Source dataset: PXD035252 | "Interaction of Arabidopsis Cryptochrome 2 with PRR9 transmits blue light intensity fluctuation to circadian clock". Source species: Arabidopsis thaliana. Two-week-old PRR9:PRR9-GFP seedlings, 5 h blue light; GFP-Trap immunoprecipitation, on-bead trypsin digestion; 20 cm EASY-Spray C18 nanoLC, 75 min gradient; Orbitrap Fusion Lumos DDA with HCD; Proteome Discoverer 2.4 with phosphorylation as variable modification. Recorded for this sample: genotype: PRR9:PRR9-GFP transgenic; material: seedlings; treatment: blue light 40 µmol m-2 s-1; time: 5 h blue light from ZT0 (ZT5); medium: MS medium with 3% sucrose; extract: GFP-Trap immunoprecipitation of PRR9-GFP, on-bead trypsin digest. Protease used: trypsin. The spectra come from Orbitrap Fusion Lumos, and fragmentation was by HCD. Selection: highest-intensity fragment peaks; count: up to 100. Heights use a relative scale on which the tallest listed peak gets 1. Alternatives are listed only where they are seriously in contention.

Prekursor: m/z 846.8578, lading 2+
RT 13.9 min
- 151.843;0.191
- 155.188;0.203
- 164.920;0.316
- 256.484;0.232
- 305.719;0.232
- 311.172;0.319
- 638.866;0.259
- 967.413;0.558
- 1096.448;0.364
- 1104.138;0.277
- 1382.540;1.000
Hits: {"NPVGDNEGSSEGSSNSR": 0.60}
Measured neutral mass: 1691.701 Da
Annotation: 967.41 -> y10; 1096.45 -> y11; 1382.54 -> y14; 311.17 -> b3